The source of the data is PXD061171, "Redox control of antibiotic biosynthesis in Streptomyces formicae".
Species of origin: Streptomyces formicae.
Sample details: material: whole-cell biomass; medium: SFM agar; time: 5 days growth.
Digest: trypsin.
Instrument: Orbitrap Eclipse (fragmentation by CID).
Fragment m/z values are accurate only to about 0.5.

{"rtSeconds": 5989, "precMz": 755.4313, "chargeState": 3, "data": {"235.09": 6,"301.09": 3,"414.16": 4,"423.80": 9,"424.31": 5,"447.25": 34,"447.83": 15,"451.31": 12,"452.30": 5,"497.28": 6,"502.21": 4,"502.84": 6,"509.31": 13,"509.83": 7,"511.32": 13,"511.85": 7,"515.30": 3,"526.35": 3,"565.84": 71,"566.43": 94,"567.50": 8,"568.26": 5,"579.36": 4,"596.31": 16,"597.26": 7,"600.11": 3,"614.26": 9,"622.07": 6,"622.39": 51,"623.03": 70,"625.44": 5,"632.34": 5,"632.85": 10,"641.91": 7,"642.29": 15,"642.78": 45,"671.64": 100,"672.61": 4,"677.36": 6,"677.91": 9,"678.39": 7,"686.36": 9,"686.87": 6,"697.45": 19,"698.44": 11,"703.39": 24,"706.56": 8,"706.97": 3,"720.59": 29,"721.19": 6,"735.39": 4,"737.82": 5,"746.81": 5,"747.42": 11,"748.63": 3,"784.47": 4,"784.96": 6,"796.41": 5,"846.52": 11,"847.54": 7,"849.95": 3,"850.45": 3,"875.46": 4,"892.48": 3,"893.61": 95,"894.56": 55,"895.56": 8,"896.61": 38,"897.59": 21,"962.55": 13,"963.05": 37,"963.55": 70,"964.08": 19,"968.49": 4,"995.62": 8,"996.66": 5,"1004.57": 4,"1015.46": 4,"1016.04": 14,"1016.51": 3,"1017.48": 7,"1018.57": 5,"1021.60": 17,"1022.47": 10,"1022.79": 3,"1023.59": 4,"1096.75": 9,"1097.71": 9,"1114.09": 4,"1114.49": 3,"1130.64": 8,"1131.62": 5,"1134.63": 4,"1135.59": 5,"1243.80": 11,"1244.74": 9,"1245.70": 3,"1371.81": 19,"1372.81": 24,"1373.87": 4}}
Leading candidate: [TMTpro]-DIDVVGNLLQPVMDK[TMTpro]
How sure: 0.99
Chemical formula: C88[13C]14H172N20[15N]4O30S | Calculated mass: 2263.2743 Da | Precursor error: -1.0 ppm | Matched intensity: 42% | Cleavages seen: 10 of 14 | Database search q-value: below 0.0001 | Protein match: Iron(III) dicitrate transport system, periplasmic iron-binding protein FecB (KY5_3421, A0A291Q9R6) | Species: Streptomyces formicae | Residues the ladder does not order: D1-V4, G6-N7
Assigned peaks: 423.80 -> b5++ | 447.25 -> y5++ | 451.31 -> y1 | 452.30 -> y1 isotope | 509.31 -> b7++ | 511.32 -> y6++ | 565.84 -> b8++ | 566.43 -> y2 | 567.50 -> y2 isotope | 622.39 -> b9++ | 686.36 -> b10++ | 697.45 -> y3 | 747.42 -> b4 | 784.47 -> b12++ | 796.41 -> y4 | 846.52 -> b5 | 847.54 -> b5 isotope | 893.61 -> y5 | 894.56 -> y5 isotope | 1004.57 -> y6-NH3 | 1021.60 -> y6 | 1022.47 -> y6 isotope | 1130.64 -> b8 | 1131.62 -> b8 isotope | 1134.63 -> y7 | 1243.80 -> b9 | 1244.74 -> b9 isotope | 1371.81 -> b10